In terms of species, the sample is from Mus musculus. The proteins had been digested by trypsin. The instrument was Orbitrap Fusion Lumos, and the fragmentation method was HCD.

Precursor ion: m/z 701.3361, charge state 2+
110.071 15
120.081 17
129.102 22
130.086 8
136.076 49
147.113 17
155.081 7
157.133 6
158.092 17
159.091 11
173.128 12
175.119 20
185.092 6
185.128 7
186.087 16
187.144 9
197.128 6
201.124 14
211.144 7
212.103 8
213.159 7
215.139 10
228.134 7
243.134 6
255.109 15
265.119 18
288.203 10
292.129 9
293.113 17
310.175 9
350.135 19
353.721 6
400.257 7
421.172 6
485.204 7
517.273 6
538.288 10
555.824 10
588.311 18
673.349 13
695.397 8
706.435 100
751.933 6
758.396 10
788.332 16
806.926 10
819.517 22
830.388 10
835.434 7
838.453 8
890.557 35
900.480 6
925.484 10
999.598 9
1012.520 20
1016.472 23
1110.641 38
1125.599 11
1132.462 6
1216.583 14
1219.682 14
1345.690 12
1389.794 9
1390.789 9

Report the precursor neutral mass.
Multiplying (m/z − 1.00728) by 2 gives a neutral mass of 1400.658 Da.

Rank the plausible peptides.
NASLWEYEVYK
Estimated confidence: confident
Not ruled out: none close

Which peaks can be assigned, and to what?
136.076: immonium Y
1016.472: y7
129.102: y1-H2O
158.092: a2
147.113: y1
186.087: b2
255.109: b3-H2O
1216.583: y9
159.091: immonium W
538.288: y4
830.388: y6
310.175: y2
130.086: y1-NH3

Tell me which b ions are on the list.
b2.